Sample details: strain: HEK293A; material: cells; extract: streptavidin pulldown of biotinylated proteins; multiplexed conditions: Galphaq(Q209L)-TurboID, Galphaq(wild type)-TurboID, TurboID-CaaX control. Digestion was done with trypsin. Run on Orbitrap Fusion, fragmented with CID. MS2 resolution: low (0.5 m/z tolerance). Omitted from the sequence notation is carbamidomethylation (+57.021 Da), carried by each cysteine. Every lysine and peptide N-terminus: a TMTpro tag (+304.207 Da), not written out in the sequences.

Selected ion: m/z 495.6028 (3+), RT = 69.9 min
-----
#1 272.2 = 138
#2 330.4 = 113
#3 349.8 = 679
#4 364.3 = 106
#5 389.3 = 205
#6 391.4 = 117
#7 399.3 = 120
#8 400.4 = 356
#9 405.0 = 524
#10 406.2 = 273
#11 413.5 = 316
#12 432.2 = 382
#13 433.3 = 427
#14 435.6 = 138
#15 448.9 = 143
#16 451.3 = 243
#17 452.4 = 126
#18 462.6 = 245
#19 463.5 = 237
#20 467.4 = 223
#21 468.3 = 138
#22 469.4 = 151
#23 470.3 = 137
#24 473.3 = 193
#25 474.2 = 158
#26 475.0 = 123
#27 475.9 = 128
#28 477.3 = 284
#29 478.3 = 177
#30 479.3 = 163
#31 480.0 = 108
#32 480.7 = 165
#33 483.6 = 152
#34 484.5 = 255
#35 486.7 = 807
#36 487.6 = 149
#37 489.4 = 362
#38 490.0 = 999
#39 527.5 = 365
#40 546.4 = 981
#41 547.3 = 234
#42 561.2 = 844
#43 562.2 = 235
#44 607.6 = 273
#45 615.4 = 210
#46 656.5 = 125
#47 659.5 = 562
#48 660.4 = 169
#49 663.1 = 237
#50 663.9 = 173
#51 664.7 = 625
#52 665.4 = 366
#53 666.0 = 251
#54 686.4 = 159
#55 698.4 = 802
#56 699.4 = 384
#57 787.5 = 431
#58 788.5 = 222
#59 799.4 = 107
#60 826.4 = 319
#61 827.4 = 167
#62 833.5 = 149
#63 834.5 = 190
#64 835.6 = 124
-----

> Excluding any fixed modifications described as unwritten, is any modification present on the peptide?
No, nothing to report.

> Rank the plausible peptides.
QLLQHECPR (confidence 0.99)

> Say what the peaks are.
272.2 → y2
432.2 → y3
561.2 → y4
698.4 → y5
349.8 → y5++
826.4 → y6
433.3 → b1
546.4 → b2
659.5 → b3
787.5 → b4
527.5 → b6++
607.6 → b7++
490.0 → prec-H2O+++
547.3 → b2 M+1
562.2 → y4 M+1
660.4 → b3 M+1
699.4 → y5 M+1
788.5 → b4 M+1
827.4 → y6 M+1

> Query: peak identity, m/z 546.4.
The peak at m/z 546.4 is assigned to b2, which represents the first 2 residues (QL), charge 1+.

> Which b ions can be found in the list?
b1, b2, b3, b4, b6 and b7.